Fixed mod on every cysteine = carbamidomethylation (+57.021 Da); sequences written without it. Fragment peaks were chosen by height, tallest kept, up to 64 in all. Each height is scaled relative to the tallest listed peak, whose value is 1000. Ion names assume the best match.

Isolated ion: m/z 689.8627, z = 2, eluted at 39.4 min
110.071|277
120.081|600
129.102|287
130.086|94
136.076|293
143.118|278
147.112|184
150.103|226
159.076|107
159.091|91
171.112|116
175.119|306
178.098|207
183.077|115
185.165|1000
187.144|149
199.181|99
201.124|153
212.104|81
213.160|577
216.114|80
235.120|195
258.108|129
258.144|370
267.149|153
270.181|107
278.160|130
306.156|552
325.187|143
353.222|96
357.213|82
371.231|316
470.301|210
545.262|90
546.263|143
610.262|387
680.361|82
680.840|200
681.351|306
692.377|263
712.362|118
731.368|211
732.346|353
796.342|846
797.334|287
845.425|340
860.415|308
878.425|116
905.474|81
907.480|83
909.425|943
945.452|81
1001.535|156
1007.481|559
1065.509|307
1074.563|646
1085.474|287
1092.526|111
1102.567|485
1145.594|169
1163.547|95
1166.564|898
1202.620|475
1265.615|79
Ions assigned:
y1: 175.12
y5: 610.26
y6: 796.34
y7: 909.43
y9: 1065.51
y10: 1166.56
b2: 213.16
b4: 371.23
b5: 470.30
y5-CH4SO: 546.26
y6-CH4SO: 732.35
y7-CH4SO: 845.43
y10-CH4SO: 1102.57
b4-H2O: 353.22
a2: 185.17
precursor-NH3²⁺: 681.35
VTG internal: 258.14
GVL internal: 270.18
VTGV internal: 357.21
immonium W: 159.09
What it could be:
1) IVTGVLWNM(ox)SSR, almost certain, 99%
Modifications: oxidation on M9
Elemental formula: C60H99N17O18S
Calculated monoisotopic mass: 1377.7075 Da
Precursor error: +2.4 ppm
Share of listed intensity explained: 47%
Backbone bonds with an ion: 7 of 11
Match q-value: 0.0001
From protein: Plakophilin-3-like (LOC118302269, A0A8D3ARN0)
Position in protein: 408-419

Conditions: Sample organism: Scophthalmus maximus. Liver homogenised in sucrose buffer, lipid droplets purified by ultracentrifugation and washing, proteins extracted; 4D label-free LC-MS/MS on Q Exactive HF. Recorded for this sample: material: liver lipid droplets; time: 48 hours post-injection; treatment: PBS injection (control). enzyme=trypsin. Measured on Q Exactive HF (HCD).